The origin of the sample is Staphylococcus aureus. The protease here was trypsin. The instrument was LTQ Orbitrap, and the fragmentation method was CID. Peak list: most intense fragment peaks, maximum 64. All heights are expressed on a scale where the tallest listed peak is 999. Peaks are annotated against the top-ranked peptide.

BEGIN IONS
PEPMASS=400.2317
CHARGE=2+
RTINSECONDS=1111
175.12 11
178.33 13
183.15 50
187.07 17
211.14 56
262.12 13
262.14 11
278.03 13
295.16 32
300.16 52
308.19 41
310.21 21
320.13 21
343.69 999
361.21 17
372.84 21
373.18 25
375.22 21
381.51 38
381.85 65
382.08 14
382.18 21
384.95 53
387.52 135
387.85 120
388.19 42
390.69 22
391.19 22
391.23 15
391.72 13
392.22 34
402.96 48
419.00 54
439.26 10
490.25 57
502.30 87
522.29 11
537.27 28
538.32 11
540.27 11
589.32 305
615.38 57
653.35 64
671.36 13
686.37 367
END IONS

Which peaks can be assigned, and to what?
262.14 -> y2; 361.21 -> y3; 490.25 -> y4; 589.32 -> y5; 295.16 -> y5^2; 686.37 -> y6; 343.69 -> y6^2; 211.14 -> b2; 310.21 -> b3; 439.26 -> b4; 538.32 -> b5; 653.35 -> b6; 183.15 -> a2; 391.23 -> prec-18^2; 391.72 -> prec-17^2; 540.27 -> int. PVEVD

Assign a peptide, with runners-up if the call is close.
LPVEVDK
Certainty: 99%

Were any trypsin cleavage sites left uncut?
There are none.

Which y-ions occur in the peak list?
y2, y3, y4, y5 and y6.

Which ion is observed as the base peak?
The m/z 343.69 peak is y6^2, meaning the last 6 residues (PVEVDK), charge 2+.